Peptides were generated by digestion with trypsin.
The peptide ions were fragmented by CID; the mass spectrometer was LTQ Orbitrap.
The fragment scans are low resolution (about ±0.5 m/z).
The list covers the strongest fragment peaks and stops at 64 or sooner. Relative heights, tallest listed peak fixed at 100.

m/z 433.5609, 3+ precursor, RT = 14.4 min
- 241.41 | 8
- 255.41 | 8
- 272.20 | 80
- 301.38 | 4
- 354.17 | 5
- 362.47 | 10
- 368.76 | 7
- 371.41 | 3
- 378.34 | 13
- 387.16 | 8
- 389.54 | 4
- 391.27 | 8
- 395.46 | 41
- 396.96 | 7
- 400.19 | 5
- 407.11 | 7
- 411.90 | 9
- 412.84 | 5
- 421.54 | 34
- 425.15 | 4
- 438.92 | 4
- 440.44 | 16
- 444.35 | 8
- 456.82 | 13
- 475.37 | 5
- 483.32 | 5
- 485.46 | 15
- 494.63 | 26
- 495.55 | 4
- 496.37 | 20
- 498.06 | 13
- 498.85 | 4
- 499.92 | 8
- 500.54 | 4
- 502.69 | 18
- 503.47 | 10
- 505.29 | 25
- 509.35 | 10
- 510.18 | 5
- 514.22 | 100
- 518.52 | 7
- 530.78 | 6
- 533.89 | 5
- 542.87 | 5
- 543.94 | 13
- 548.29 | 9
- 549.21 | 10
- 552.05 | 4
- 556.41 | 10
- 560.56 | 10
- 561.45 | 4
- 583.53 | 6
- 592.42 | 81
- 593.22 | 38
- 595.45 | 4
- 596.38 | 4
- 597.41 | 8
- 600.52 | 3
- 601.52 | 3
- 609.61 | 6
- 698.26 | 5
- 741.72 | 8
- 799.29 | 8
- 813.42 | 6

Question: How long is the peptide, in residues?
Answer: The peptide is 11 residues long.

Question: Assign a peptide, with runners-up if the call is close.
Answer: VDRPETTLDPR
Estimated probability: 99%

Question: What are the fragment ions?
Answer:
272.20  y2
301.38  y5²⁺
362.47  y9³⁺
387.16  y3
456.82  b8²⁺
505.29  b9-H2O²⁺
514.22  b9²⁺
542.87  y9²⁺
597.41  b5
600.52  y10²⁺
698.26  b6
799.29  b7

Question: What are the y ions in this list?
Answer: y2, y3, y5, y9 and y10.